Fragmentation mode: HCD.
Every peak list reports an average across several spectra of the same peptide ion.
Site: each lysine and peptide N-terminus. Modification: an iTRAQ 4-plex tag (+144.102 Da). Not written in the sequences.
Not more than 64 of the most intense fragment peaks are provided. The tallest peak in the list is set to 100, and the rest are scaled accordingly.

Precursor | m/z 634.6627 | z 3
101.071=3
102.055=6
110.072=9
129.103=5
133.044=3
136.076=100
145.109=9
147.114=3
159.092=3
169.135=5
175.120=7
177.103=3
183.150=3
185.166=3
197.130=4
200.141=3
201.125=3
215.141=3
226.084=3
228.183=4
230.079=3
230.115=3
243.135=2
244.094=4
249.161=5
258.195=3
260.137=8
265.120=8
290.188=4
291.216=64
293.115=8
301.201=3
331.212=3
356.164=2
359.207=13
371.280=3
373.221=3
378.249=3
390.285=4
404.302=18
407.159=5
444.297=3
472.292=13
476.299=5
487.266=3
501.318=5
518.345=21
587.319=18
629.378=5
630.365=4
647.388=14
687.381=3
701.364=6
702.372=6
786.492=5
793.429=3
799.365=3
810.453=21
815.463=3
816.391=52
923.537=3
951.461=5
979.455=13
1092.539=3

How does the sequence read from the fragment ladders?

The precursor at m/z 634.6627, charge 3+, has a neutral mass of 1900.966 Da.

Start at 19.018 (water plus a proton) and follow the y series from the C-terminus:
y1 291.216: +272.198 = K(+144.10)
y2 404.302: +113.086 = L/I
y3 518.345: +114.043 = N
y4 647.388: +129.043 = E
y5 810.453: +163.065 = Y
y6 923.537: +113.084 = L/I
Step from the final y ion to the whole peptide (MH+): 978.44 = a gap (residues unknown)

b ions read from the N-terminal end; the starting point is a proton (1.007):
b1 260.137: +259.130 = D with the terminal +144.10
b2 359.207: +99.070 = V
b3 472.292: +113.085 = L/I
b4 587.319: +115.027 = D
b5 701.364: +114.045 = N
b6 816.391: +115.027 = D
b7 979.455: +163.064 = Y
b8 1092.539: +113.084 = L/I

Assigned peptide DVLDNDYIYENIK, theoretical mass 1900.966 Da. Caveat: nothing in these steps tells L from I.

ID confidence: 99%
Ion assignments: imm Y = 136.076; y1 = 291.216; b6 = 816.391; y5 = 810.453; y3 = 518.345; y2 = 404.302; b4 = 587.319; y4 = 647.388; b7 = 979.455; b3 = 472.292; b2 = 359.207; whole tag = 145.109; internal YE-CO = 265.120; b1 = 260.137; internal YE = 293.115; imm E = 102.055; b5 = 701.364; y4-H2O = 629.378; internal YEN = 407.159; a7 = 951.461; y3-NH3 = 501.318; y4-NH3 = 630.365; internal EN = 244.094; b8 = 1092.539; y6 = 923.537; a2 = 331.212; internal DN = 230.079; b6-NH3 = 799.365; a3 = 444.297; internal EN-H2O = 226.084; y5-NH3 = 793.429